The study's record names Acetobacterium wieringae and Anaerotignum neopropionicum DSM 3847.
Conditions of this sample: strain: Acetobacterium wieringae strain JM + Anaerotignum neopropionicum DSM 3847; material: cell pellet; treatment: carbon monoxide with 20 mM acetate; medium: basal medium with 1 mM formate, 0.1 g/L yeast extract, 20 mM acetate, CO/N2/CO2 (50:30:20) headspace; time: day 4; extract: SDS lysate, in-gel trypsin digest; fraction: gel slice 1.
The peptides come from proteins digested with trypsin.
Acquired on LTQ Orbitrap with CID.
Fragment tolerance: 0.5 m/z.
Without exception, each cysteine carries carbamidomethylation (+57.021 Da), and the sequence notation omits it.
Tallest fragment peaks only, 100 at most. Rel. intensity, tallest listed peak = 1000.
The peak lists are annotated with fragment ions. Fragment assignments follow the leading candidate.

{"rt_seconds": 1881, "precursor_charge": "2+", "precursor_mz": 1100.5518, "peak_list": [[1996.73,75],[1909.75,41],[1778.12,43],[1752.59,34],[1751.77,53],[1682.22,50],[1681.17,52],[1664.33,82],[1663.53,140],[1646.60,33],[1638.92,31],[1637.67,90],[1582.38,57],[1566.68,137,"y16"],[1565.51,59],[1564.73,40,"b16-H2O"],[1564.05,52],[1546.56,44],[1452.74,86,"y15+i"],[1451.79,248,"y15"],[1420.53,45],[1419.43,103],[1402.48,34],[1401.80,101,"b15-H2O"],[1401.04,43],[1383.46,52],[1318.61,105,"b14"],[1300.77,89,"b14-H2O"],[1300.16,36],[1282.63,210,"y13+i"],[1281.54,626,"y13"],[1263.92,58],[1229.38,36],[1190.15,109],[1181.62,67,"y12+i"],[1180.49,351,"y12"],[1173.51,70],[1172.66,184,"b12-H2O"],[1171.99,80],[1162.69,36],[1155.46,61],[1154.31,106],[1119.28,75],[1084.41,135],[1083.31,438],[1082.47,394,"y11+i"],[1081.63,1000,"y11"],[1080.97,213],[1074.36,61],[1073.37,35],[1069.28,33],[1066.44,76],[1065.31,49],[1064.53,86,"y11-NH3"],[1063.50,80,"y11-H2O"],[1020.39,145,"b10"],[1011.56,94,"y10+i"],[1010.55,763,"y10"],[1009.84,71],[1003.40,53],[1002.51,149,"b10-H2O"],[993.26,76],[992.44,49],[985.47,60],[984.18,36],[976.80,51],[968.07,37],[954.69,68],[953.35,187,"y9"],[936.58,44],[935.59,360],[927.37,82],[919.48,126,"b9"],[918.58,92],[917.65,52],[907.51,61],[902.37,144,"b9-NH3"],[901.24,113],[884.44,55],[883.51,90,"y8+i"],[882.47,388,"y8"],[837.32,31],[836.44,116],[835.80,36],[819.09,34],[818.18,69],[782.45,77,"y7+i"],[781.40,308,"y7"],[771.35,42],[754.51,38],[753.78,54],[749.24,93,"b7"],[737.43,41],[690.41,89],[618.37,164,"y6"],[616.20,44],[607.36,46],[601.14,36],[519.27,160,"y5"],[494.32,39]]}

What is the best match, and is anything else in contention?
FTVTNADGLTVAGATYVNNSGK, almost certain

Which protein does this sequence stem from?
Clostridial hydrophobic W (FXB42_07820, A0A5D0WNU2, Acetobacterium wieringae), residues 818 to 839.

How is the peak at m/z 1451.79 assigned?
The ion observed at m/z 1451.79 is y15. It represents the last 15 residues (GLTVAGATYVNNSGK), charge 1+.